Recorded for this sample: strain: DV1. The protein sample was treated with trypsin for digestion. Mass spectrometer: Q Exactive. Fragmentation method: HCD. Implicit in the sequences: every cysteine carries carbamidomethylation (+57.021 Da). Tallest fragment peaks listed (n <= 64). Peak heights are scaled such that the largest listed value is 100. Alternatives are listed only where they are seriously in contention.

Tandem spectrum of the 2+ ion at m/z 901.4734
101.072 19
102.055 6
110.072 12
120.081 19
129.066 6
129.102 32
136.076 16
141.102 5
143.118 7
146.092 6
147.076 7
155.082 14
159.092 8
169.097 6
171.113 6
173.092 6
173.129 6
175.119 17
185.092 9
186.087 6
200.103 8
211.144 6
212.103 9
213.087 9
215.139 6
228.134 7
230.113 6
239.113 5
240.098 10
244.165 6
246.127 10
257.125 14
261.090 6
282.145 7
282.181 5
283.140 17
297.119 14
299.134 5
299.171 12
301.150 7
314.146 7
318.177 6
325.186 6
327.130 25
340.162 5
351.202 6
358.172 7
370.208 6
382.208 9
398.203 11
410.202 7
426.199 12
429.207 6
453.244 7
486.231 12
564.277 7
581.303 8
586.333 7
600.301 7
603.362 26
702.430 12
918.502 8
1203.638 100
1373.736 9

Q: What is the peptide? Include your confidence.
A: ATQQGLPSTSEVPALFR
Match probability: 99%

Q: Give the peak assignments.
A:
* 175.119 = y1
* 603.362 = y5
* 702.430 = y6
* 918.502 = y8
* 1203.638 = y11
* 1373.736 = y13
* 173.092 = b2
* 301.150 = b3
* 429.207 = b4
* 486.231 = b5
* 586.333 = y5-NH3
* 155.082 = b2-H2O
* 283.140 = b3-H2O
* 581.303 = b6-H2O
* 282.181 = int PAL
* 299.171 = int QGL
* 314.146 = int QQG
* 340.162 = int TQQ-H2O
* 358.172 = int TQQ
* 101.072 = Imm-Q
* 102.055 = Imm-E
* 120.081 = Imm-F

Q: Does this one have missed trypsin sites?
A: No site was missed.